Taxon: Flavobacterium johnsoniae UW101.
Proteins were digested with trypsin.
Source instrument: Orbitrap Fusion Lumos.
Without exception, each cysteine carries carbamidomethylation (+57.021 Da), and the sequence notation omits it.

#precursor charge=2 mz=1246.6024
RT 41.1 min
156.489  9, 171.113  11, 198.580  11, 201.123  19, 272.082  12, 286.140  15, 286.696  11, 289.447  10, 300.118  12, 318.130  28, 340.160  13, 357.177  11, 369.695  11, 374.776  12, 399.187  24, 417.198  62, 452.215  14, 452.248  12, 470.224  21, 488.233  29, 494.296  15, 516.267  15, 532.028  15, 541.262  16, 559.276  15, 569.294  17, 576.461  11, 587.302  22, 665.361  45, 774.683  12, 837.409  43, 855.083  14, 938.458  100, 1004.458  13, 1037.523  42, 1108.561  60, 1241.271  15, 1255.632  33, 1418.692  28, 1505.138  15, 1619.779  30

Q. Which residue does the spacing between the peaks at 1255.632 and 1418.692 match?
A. The gap amounts to 163.060; the matching residue is tyrosine (Y) at residue mass 163.063.

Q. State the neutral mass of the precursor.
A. Evaluating 2 × (m/z − 1.00728) gives 2491.190 Da.

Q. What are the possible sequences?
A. VTTDVAANTSNYFAVTGDNGSLFK
Match probability: 0.99

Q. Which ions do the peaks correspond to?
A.
171.113  int VA
201.123  b2
286.140  int DVA
300.118  int TTD-H2O
318.130  int TTD
357.177  int DVAA
399.187  b4-H2O
417.198  b4
494.296  y4
516.267  b5
569.294  b6-H2O
587.302  b6
665.361  y6
837.409  y8
938.458  y9
1037.523  y10
1108.561  y11
1255.632  y12
1418.692  y13
1619.779  y15